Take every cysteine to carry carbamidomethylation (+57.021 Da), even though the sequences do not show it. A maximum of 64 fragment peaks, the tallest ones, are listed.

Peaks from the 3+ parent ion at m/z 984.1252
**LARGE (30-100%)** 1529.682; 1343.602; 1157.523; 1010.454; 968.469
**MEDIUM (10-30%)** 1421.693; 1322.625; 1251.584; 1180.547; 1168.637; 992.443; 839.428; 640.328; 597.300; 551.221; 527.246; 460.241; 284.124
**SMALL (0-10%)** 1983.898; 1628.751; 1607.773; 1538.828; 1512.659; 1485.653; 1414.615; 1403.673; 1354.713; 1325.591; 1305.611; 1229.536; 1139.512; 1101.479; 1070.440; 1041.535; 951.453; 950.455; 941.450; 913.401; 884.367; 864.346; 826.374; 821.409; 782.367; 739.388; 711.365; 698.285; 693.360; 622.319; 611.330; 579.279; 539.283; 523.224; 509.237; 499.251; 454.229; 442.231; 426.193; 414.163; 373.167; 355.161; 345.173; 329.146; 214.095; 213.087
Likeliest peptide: TPDGGVIAQEPDAAVWWFPSNDHPTDK (prob. 95%) or PTDGGVIAQEPDAAVWWFPSNDHPTDK (prob. 5%)
These differ by one swap of neighbours.
PTMs: none
Monoisotopic mass: 2949.3570 Da
Precursor error: -1.1 ppm
Backbone bonds with an ion: 16 of 26
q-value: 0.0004
Protein match: Aminopeptidase N (pepN1, A0ABY3YV62)
Position in protein: 147-173
Measured neutral mass: 2949.354 Da
Explained peaks (best match):
460.241 → y4+
597.300 → y5+
826.374 → y7+
913.401 → y8+
1010.454 → y9+
1157.523 → y10+
1343.602 → y11+
1529.682 → y12+
1628.751 → y13+
527.246 → b6+
640.328 → b7+
711.365 → b8+
839.428 → b9+
968.469 → b10+
1180.547 → b12+
1251.584 → b13+
1322.625 → b14+
1421.693 → b15+
1607.773 → b16+
442.231 → y4-H2O+
992.443 → y9-H2O+
1139.512 → y10-H2O+
1325.591 → y11-H2O+
1512.659 → y12-NH3+
509.237 → b6-H2O+
622.319 → b7-H2O+
693.360 → b8-H2O+
821.409 → b9-H2O+
950.455 → b10-H2O+
1403.673 → b15-H2O+
499.251 → a6+
213.087 → int. PD
284.124 → int. PDA
329.146 → int. AQE
345.173 → int. WW-CO
355.161 → int. QEP
373.167 → int. WW
414.163 → int. PSND
454.229 → int. PDAAV
539.283 → int. PDGGVI
551.221 → int. PSNDH

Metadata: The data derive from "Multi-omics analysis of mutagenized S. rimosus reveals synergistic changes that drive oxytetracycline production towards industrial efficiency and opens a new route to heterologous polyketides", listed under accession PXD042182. Organism(s): Streptomyces rimosus subsp. rimosus. Sample details: material: cells. The digest was prepared with trypsin. Spectrometer: Q Exactive HF. The software merged each recognised isotope cluster into one peak at charge 1.